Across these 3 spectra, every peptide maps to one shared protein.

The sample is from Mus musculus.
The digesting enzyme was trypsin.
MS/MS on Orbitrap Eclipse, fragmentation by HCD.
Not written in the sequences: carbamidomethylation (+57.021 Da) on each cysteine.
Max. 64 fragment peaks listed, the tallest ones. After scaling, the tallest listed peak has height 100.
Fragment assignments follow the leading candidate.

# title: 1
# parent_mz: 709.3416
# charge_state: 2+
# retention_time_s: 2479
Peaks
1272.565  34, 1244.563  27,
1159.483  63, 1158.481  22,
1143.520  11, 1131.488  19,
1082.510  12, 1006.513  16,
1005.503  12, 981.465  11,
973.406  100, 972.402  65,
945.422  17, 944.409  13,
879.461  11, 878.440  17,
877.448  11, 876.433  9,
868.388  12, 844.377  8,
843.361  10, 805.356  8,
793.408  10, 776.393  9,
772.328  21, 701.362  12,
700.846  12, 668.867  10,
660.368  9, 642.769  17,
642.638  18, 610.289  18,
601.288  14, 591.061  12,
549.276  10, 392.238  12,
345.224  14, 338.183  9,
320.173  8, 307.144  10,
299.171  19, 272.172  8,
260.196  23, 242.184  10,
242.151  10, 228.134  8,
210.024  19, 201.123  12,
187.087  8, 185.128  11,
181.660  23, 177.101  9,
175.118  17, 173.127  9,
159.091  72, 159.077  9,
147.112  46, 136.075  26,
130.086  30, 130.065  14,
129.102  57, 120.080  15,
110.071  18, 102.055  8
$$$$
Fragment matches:
102.06 → immonium E
129.10 → y1-H2O
130.09 → y1-NH3
136.08 → immonium Y
147.11 → y1
159.09 → immonium W
242.18 → y2-H2O
260.20 → y2
772.33 → b6
843.36 → b7
944.41 → a8
972.40 → b8
1158.48 → b9
Likeliest peptide: [-17.0265]-QPYREDAEWLK
ID confidence: 99%
Probable co-eluting peptide: IANLQTDLSDGLR, 2+, precursor 708.38. Ions: y1 175.12, b2 185.13, b3 299.17, y3 345.22, y6 660.37, y8 876.43

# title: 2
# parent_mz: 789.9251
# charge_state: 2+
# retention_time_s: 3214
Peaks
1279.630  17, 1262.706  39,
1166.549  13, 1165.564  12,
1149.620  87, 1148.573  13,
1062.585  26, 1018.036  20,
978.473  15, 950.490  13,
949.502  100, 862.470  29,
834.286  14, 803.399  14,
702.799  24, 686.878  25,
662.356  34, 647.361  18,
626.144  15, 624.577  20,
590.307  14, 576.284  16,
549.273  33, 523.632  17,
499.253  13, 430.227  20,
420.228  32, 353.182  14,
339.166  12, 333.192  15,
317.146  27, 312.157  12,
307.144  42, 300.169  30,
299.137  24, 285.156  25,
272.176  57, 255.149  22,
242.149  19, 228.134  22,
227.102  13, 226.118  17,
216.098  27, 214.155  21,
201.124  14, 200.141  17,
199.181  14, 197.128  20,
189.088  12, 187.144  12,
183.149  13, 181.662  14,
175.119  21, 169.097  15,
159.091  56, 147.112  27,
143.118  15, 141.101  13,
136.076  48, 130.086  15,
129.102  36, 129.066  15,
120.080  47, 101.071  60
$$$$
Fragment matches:
101.07 → immonium Q
129.10 → y1-H2O
130.09 → y1-NH3
147.11 → y1
189.09 → b2
299.14 → b3-H2O
307.14 → y2
317.15 → b3
420.23 → y3
430.23 → b4
499.25 → b5-H2O
549.27 → y4
662.36 → y5
686.88 → y12-H2O++
862.47 → y7
949.50 → y8
1062.59 → y9
1149.62 → y10
1262.71 → y11
Likeliest peptide: TSQLSISTVLELCK
ID confidence: 99%

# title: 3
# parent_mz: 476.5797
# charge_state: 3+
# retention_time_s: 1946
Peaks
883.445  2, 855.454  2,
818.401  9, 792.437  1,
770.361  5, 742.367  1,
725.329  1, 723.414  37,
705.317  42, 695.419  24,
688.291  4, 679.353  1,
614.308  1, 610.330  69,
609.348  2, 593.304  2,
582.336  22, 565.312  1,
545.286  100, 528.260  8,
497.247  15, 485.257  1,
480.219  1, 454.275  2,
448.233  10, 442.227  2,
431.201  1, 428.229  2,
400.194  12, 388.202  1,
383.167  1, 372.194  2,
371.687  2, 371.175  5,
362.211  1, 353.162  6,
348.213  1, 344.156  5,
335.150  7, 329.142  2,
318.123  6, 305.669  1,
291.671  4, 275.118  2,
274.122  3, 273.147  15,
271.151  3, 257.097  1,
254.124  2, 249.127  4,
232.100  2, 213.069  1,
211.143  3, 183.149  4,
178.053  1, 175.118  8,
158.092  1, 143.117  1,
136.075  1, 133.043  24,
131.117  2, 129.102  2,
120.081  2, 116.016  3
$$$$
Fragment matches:
133.04 → immonium C(cam)
158.09 → y1-NH3
175.12 → y1
183.15 → internal PL-CO
211.14 → internal PL
249.13 → b4++
254.12 → b2-NH3
271.15 → b2
273.15 → y4++
274.12 → internal IC
305.67 → b5++
318.12 → y2-NH3
335.15 → y2
353.16 → y5++
362.21 → b6++
371.18 → internal ICP
383.17 → b3-NH3
400.19 → b3
442.23 → b7++
448.23 → y3
480.22 → b4-NH3
497.25 → b4
528.26 → y4-NH3
545.29 → y4
582.34 → a5
593.30 → b5-NH3
610.33 → b5
688.29 → y5-NH3
695.42 → a6
705.32 → y5
723.41 → b6
818.40 → y6
855.45 → a7
883.45 → b7
Likeliest peptide: NREPLICPLCR
ID confidence: 99%

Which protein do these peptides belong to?
Mitogen-activated protein kinase kinase kinase 1 (Map3k1, P53349).

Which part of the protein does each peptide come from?
NREPLICPLCR (477-487), TSQLSISTVLELCK (694-707), QPYREDAEWLK (1216-1226).

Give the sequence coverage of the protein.
36/1493 residues (2%).